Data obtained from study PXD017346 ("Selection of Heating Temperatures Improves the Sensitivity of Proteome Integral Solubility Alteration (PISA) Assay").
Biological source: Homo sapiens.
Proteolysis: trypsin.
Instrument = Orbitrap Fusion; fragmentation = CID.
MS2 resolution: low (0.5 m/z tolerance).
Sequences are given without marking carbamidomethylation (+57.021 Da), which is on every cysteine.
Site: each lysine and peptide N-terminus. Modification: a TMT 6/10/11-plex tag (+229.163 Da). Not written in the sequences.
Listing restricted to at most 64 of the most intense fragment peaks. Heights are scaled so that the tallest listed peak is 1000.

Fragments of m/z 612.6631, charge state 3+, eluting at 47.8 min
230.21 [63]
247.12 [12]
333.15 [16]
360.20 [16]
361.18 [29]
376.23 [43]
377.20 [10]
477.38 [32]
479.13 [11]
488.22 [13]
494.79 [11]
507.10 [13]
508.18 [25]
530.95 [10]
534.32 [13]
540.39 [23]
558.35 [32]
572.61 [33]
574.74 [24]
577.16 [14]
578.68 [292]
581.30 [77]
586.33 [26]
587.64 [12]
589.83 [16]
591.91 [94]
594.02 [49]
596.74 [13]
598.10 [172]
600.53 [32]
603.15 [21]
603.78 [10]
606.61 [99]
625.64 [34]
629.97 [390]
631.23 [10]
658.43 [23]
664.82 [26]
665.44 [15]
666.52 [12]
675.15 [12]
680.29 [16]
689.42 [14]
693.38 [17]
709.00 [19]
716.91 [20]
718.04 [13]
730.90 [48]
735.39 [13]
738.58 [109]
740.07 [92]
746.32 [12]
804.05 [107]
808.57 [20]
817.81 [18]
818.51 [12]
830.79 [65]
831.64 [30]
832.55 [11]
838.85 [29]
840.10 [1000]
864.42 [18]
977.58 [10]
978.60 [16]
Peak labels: 376.23 is y1, 477.38 is y2, 578.68 is y3, 664.82 is y10++, 738.58 is y11++, 361.18 is b1, 508.18 is b2, 629.97 is b9++, 730.90 is b11++, 606.61 is p-H2O+++, 377.20 is y1 iso1
What it could be:
#1 MFIGGLSWDTTK with a sodium ion in place of a proton (+21.982 Da) (unlocalised) 0.90
Protein: Heterogeneous nuclear ribonucleoprotein D0 (HNRNPD, Q14103); Organism: Homo sapiens